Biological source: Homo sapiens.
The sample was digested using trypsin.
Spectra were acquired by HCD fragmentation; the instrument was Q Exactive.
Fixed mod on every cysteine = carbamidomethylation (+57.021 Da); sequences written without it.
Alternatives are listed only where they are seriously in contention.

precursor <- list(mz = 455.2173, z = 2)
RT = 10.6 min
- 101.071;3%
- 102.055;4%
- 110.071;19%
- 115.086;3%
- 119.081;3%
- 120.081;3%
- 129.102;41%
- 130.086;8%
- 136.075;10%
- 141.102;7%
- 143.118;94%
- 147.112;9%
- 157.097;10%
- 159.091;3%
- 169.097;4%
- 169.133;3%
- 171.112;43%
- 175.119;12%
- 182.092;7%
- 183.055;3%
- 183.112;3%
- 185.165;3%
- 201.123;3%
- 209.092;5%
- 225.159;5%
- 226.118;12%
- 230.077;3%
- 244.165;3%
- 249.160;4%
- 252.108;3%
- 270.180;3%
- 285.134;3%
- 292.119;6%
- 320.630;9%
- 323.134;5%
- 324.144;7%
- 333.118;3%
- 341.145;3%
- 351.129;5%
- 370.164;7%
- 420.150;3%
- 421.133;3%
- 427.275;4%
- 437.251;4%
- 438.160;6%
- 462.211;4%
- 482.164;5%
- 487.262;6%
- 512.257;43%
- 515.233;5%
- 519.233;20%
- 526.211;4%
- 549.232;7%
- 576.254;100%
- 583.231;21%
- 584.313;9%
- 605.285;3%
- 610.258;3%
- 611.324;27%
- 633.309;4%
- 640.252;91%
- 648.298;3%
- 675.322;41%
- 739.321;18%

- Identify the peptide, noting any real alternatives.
  GIVGGGM[Oxidation]M[Oxidation]R
Estimated probability: 0.99

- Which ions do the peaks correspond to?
  175.119 = y1 +R; 526.211 = y4 +GM[Oxidation]M[Oxidation]; 583.231 = y5 +G; 292.119 = y5(2+); 640.252 = y6 +G; 320.630 = y6(2+); 739.321 = y7 +V; 370.164 = y7(2+); 171.112 = b2 +GI; 270.180 = b3 +V; 462.211 = y4-CH4SO; 519.233 = y5-CH4SO; 576.254 = y6-CH4SO; 675.322 = y7-CH4SO; 143.118 = a2

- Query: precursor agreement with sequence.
  Theoretical m/z = 455.2177, thus error = -0.8 ppm.

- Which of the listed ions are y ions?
  y1, y4, y5, y6 and y7.

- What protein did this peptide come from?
  Ras GTPase-activating protein-binding protein 2 (G3BP2, Q9UN86), residues 439 to 447.

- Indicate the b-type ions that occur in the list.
  b2 and b3.